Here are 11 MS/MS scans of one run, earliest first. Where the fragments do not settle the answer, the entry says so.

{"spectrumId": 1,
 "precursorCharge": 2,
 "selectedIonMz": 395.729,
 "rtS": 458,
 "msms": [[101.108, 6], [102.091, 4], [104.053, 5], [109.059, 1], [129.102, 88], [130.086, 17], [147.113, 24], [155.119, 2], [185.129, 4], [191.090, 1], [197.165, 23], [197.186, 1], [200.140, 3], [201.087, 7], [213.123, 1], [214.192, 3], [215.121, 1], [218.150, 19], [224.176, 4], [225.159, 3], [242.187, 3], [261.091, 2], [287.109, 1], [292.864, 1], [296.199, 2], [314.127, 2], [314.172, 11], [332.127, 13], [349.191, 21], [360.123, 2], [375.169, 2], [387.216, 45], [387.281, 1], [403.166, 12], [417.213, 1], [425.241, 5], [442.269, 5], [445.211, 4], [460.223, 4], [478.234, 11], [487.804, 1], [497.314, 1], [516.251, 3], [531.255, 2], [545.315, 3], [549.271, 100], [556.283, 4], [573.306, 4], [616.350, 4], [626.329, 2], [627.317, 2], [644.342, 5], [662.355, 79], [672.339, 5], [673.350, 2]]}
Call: KIAEMAK
Confidence: firm
Alternatives: n/a
Fragment matches: 549.271 is y5; 129.102 is y1-H2O; 662.355 is y6; 387.216 is precursor-NH3^2; 147.113 is y1; 349.191 is y3; 218.150 is y2; 130.086 is y1-NH3; 332.127 is internal AEM; 403.166 is internal AEMA; 478.234 is y4; 314.172 is internal IAE; 201.087 is internal AE; 101.108 is a1; 425.241 is b4-NH3; 104.053 is immonium M; 644.342 is b6; 442.269 is b4; 460.223 is y4-H2O; 445.211 is internal IAEM; 556.283 is b5-NH3; 616.350 is a6; 224.176 is b2-H2O; 185.129 is internal IA; 573.306 is b5; 225.159 is b2-NH3; 200.140 is y2-H2O; 242.187 is b2; 214.192 is a2; 545.315 is a5; 627.317 is b6-NH3; 261.091 is internal EM; 296.199 is b3-NH3; 531.255 is y5-H2O; 626.329 is b6-H2O; 213.123 is b4-NH3^2

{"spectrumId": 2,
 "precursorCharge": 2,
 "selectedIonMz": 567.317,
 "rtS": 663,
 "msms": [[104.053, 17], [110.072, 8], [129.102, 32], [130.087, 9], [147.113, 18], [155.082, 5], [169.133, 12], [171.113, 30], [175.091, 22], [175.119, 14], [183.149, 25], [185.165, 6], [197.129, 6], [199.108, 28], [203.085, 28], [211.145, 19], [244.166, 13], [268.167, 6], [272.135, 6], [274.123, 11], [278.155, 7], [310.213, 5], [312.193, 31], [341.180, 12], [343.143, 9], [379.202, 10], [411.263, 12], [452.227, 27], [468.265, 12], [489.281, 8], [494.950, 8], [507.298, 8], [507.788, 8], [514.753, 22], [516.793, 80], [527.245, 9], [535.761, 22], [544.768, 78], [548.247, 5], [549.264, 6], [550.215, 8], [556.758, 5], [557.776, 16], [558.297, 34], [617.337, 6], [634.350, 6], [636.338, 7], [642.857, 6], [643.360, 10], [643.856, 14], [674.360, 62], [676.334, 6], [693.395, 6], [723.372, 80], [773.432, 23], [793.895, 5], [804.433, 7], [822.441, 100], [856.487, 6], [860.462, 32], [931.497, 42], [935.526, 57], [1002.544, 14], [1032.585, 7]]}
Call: TPIVSEKTMK
Confidence: firm
Alternatives: n/a
Fragment matches: 822.441 is y7; 723.372 is y6; 516.793 is y9^2; 935.526 is y8; 129.102 is y1-H2O; 312.193 is b3; 171.113 is a2; 199.108 is b2; 183.149 is internal PI-CO; 211.145 is internal PI; 147.113 is y1; 104.053 is immonium M; 411.263 is b4; 468.265 is y8^2; 379.202 is y3; 130.087 is y1-NH3; 507.298 is y4; 507.788 is y9-H2O^2; 636.338 is y5; 1032.585 is y9; 804.433 is y7-H2O; 278.155 is y2; 856.487 is b8; 310.213 is internal PIV

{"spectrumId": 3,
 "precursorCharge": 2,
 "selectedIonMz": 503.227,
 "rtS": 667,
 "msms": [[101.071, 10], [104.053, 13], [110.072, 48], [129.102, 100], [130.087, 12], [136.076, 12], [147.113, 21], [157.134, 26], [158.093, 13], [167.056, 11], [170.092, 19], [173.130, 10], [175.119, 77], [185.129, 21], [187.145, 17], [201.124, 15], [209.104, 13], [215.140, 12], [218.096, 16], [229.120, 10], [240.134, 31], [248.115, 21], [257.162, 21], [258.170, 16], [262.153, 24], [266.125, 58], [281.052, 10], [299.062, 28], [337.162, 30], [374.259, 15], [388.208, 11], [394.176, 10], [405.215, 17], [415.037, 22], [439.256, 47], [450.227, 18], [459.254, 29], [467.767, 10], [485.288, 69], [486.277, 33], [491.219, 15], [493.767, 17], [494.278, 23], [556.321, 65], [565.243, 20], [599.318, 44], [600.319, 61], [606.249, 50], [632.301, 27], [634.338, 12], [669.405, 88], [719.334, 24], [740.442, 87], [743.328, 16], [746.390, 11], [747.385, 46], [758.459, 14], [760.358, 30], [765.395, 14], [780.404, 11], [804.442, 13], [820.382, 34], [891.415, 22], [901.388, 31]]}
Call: NMQNDIDR
Confidence: good
Alternatives: n/a
Fragment matches: 175.119 is y1; 760.358 is y6; 632.301 is y5; 891.415 is y7; 743.328 is y6-NH3; 218.096 is a2; 104.053 is immonium M; 158.093 is y1-NH3; 101.071 is immonium Q
Looks chimeric with: LATIDNDSR, 2+, precursor 502.76. Ions: 185.129 is b2; 262.153 is y2; 491.219 is y4; 606.249 is y5; 719.334 is y6; 820.382 is y7

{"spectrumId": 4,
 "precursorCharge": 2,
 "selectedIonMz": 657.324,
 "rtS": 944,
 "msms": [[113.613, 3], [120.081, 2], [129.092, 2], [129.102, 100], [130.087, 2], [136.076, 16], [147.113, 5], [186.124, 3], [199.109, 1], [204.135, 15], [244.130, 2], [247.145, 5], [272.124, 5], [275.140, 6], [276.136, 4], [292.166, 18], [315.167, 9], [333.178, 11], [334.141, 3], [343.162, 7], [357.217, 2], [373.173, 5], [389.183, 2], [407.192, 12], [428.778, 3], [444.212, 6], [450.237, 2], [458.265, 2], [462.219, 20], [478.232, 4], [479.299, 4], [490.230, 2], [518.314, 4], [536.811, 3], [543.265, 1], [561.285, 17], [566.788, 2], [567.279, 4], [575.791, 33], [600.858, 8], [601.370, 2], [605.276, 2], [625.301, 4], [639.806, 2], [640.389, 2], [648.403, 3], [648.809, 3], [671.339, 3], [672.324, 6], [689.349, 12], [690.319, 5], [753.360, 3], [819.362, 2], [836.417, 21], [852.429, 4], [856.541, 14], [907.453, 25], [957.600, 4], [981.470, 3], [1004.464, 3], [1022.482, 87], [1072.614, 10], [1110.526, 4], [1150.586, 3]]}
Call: YKDAFQVEEGK
Confidence: firm
Alternatives: n/a
Fragment matches: 129.102 is y1-H2O; 1022.482 is y9; 575.791 is y10^2; 907.453 is y8; 836.417 is y7; 462.219 is y4; 292.166 is b2; 561.285 is y5; 136.076 is immonium Y; 204.135 is y2; 689.349 is y6; 407.192 is b3; 333.178 is y3; 315.167 is y3-H2O; 275.140 is b2-NH3; 672.324 is y6-NH3; 444.212 is y4-H2O; 147.113 is y1; 567.279 is y10-NH3^2; 625.301 is b5; 478.232 is b4; 852.429 is b7; 276.136 is internal FQ; 753.360 is b6; 981.470 is b8; 1150.586 is y10; 334.141 is internal DAF; 1004.464 is y9-H2O; 186.124 is y2-H2O; 648.809 is precursor-NH3^2; 671.339 is y6-H2O; 244.130 is internal KD; 389.183 is b3-H2O; 566.788 is y10-H2O^2; 130.087 is y1-NH3; 120.081 is immonium F; 450.237 is a4
Looks chimeric with: IKDTPIKPVFR, 2+, precursor 657.40. Ions: 357.217 is b3; 458.265 is b4; 518.314 is y4; 856.541 is y7; 1072.614 is y9

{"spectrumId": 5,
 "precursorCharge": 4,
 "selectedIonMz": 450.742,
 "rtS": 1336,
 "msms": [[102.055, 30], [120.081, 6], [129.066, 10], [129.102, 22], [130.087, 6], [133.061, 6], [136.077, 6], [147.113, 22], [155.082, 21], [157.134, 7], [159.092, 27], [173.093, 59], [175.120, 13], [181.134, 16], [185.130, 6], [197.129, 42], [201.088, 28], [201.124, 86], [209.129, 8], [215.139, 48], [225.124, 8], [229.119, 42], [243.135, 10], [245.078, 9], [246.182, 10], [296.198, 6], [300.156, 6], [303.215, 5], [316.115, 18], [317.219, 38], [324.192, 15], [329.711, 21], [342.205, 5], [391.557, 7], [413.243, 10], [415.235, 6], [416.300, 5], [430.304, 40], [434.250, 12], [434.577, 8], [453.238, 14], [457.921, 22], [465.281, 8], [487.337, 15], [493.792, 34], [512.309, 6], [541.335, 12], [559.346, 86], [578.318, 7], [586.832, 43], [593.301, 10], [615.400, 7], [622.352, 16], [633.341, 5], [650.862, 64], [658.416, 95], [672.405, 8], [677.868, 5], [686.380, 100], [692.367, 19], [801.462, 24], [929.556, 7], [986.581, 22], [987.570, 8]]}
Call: AEDIAGAWGKDAQAIKR
Confidence: firm
Alternatives: n/a
Fragment matches: 686.380 is y13^2; 650.862 is y12^2; 173.093 is a2; 586.832 is y10^2; 493.792 is y9^2; 102.055 is immonium E; 201.088 is b2; 159.092 is immonium W; 801.462 is y7; 457.921 is y13^3; 986.581 is y9; 316.115 is b3; 622.352 is y11^2; 487.337 is y4; 175.120 is y1; 465.281 is y8^2; 391.557 is y10^3; 615.400 is y5; 578.318 is y10-NH3^2; 929.556 is y8; 300.156 is internal DIA; 415.235 is y11^3; 303.215 is y2; 416.300 is y3; 677.868 is y13-NH3^2

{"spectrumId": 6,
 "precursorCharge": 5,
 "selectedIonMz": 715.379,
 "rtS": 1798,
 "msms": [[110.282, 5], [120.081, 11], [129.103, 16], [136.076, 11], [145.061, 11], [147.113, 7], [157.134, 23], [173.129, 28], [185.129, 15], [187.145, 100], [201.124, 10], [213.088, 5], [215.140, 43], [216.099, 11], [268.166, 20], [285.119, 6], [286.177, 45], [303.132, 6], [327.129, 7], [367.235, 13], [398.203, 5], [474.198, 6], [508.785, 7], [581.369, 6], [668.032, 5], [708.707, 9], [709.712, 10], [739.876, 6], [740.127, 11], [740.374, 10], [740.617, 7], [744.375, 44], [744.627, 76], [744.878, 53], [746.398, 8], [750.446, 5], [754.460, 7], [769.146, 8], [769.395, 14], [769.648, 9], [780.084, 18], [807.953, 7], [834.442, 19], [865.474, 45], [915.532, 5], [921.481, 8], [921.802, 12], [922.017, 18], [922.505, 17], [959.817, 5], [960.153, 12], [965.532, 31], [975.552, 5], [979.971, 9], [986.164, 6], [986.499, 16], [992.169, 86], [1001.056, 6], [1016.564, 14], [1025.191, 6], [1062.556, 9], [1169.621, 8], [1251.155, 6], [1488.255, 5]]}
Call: TIAITVPDNFYTIVAERHEEEKPEEVVSTKK
Confidence: good
Alternatives: n/a
Fragment matches: 187.145 is a2; 992.169 is y25^3; 286.177 is b3; 215.140 is b2; 173.129 is internal TV-CO; 157.134 is internal IA-CO; 268.166 is b3-H2O; 834.442 is y21^3; 780.084 is y20^3; 129.103 is y1-H2O; 185.129 is internal IA; 1016.564 is y9; 960.153 is y24^3+i; 136.076 is immonium Y; 120.081 is immonium F; 201.124 is internal TV; 708.707 is y18^3; 1062.556 is y18^2; 921.481 is y23^3; 1169.621 is y20^2; 746.398 is y19^3; 147.113 is y1; 327.129 is internal PDN; 508.785 is y9^2; 1025.191 is y26^3; 581.369 is b6-H2O; 474.198 is internal PDNF; 1251.155 is y21^2; 213.088 is internal PD; 959.817 is y24^3

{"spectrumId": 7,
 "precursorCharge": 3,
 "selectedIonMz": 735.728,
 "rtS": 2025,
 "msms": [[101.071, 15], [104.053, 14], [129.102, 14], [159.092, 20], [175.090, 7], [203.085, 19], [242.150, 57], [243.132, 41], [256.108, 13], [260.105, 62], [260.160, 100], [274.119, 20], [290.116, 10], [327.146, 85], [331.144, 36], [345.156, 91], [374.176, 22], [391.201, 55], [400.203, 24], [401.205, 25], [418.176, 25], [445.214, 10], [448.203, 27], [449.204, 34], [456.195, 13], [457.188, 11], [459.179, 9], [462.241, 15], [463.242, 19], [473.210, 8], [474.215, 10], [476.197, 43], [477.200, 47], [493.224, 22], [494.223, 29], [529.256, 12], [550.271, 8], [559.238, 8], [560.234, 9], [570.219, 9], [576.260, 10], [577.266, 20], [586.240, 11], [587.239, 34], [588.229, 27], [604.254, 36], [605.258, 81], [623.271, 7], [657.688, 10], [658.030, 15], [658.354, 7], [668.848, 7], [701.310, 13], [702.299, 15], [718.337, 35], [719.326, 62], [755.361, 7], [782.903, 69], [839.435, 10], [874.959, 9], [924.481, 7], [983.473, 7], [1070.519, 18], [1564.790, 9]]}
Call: GAASAVAIPMSQGQFKIEMIR
Confidence: good
Alternatives: n/a
Fragment matches: 782.903 is y13^2; 101.071 is a2; 104.053 is immonium M; 839.435 is y14^2; 874.959 is y15^2; 1564.790 is y13; 668.848 is y11^2; 924.481 is y16^2

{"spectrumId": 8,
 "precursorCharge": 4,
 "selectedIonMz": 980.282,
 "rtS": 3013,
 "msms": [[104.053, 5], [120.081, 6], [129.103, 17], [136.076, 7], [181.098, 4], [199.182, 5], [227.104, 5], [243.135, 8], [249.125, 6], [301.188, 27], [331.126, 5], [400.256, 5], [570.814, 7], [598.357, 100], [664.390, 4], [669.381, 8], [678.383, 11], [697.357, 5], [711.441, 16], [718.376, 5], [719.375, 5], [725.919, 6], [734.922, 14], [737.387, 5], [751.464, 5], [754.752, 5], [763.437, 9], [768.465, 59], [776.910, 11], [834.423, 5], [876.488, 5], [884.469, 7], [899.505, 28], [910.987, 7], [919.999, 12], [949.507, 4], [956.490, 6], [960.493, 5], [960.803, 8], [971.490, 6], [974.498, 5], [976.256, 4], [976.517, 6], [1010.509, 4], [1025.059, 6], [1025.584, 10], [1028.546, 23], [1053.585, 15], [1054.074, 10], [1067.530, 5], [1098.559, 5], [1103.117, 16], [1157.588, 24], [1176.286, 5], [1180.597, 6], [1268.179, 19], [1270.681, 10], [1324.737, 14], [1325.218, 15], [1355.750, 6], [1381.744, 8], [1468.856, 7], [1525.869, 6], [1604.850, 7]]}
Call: EFAEKIKPEIAVIGPESPLGVGASDLLEEMGIPTVGPK
Confidence: firm
Alternatives: n/a
Fragment matches: 598.357 is y6; 768.465 is y8; 899.505 is y9; 301.188 is y3; 1157.588 is y11; 1028.546 is y10; 1268.179 is b25^2; 129.103 is y1-H2O; 1103.117 is b21^2; 711.441 is y7; 1053.585 is b20^2; 734.922 is b13^2; 919.999 is b17^2; 678.383 is b12^2; 1270.681 is y12; 763.437 is b14^2; 669.381 is b12-H2O^2; 243.135 is internal EI; 1468.856 is b13; 910.987 is b17-H2O^2; 120.081 is immonium F; 1525.869 is b14; 249.125 is a2; 725.919 is b13-H2O^2; 1025.059 is b19^2; 1355.750 is b12; 104.053 is immonium M; 400.256 is y4; 718.376 is b6; 876.488 is b16^2; 331.126 is internal GASD; 754.752 is b22^3; 227.104 is internal PE

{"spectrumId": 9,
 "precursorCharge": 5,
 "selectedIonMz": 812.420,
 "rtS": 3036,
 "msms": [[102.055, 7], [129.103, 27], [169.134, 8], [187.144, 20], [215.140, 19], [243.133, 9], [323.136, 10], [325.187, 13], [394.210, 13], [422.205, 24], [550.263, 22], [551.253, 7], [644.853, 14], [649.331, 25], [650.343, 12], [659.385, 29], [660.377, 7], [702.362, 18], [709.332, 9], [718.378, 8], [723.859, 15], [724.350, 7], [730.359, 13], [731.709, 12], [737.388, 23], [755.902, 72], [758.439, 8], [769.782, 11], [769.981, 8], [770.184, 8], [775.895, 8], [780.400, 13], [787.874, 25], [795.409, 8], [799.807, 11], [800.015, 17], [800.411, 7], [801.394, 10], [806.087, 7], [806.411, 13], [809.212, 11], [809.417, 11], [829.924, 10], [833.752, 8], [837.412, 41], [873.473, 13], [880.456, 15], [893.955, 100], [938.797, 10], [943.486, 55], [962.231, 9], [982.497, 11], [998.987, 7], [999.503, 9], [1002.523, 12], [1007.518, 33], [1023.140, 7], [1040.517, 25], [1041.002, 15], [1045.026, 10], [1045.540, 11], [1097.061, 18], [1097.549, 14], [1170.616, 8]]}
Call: TINHAIENVSKMM(+15.99)ENLKSEITVLSDELEDVGEGLKR
Confidence: tentative
Alternatives: TINHAIENVSKM(+15.99)MENLKSEITVLSDELEDVGEGLKR (tentative)
Fragment matches (first sequence): 659.385 is y6; 187.144 is a2; 215.140 is b2; 723.859 is y13^2; 880.456 is y16^2; 873.473 is y8; 780.400 is y14^2; 1002.523 is y9; 829.924 is y15^2; 1045.026 is y19^2; 938.797 is b25^3; 758.439 is y7; 833.752 is b22^3; 102.055 is immonium E

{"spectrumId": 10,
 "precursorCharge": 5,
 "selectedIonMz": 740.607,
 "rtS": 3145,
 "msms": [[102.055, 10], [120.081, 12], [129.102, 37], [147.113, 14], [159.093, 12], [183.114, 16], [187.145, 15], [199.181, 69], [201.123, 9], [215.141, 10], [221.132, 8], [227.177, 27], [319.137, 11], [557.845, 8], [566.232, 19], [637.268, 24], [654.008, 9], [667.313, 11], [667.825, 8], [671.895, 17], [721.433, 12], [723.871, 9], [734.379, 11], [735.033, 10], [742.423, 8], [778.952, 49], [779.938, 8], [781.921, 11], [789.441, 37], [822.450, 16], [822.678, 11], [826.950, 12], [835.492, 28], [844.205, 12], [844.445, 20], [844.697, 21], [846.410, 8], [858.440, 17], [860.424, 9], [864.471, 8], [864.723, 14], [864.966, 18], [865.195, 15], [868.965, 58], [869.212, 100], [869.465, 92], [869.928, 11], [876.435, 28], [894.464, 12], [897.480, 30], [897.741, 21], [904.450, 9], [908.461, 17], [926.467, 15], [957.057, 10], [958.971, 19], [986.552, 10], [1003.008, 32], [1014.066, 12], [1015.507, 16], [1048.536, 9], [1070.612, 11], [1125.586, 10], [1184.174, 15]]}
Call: IIVSYHDFEKTPEIDELIDVVEKELKIGDIAK
Confidence: good
Alternatives: n/a
Fragment matches: 199.181 is a2; 778.952 is y14^2; 789.441 is y21^3; 129.102 is y1-H2O; 835.492 is y15^2; 227.177 is b2; 958.971 is b16^2; 671.895 is y12^2; 1015.507 is b17^2; 147.113 is y1; 1014.066 is y18^2; 721.433 is y13^2; 120.081 is immonium F; 1070.612 is y19^2; 102.055 is immonium E; 201.123 is y2-NH3; 557.845 is y10^2

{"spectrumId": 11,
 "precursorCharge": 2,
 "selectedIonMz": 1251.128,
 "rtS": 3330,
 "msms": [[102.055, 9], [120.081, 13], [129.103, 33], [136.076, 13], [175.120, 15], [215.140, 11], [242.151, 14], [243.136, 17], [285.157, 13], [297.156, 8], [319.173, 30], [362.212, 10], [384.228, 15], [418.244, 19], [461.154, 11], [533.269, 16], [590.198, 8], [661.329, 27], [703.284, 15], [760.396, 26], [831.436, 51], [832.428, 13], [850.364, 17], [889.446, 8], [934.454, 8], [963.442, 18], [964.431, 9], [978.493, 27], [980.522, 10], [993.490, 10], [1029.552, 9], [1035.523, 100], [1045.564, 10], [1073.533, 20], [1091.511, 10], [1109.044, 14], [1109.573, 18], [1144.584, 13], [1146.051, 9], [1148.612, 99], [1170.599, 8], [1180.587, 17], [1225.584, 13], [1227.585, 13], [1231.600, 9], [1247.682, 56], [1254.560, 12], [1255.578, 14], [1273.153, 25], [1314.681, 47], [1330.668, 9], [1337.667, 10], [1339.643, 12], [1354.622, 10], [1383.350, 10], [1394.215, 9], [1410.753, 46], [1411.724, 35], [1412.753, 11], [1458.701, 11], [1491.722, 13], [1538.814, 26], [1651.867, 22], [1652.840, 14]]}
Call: LFTEDDELQYVLGFAVQDVSGR
Confidence: tentative
Alternatives: IFTEDDELQYVLGFAVQDVSGR (speculative)
Fragment matches (first sequence): 1035.523 is y10; 1148.612 is y11; 1247.682 is y12; 831.436 is y8; 1410.753 is y13; 319.173 is y3; 661.329 is y6; 978.493 is y9; 1538.814 is y14; 760.396 is y7; 1651.867 is y15; 418.244 is y4; 963.442 is b8; 243.136 is internal EL; 850.364 is b7; 533.269 is y5; 175.120 is y1; 703.284 is b6-H2O; 242.151 is internal LQ; 120.081 is immonium F; 136.076 is immonium Y; 1254.560 is b10; 215.140 is internal EL-CO; 461.154 is internal TEDD; 1091.511 is b9; 362.212 is b3; 102.055 is immonium E

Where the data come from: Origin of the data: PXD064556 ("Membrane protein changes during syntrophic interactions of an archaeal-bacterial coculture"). The study's record names Nitratidesulfovibrio vulgaris str. Hildenborough and Methanococcus maripaludis S2. The sample: treatment: monoculture; material: whole cells; medium: CCMA medium, anaerobic, 37 °C; time: stationary phase. The proteins underwent trypsin digestion. Spectra were acquired by HCD fragmentation; the instrument was Orbitrap Exploris 480.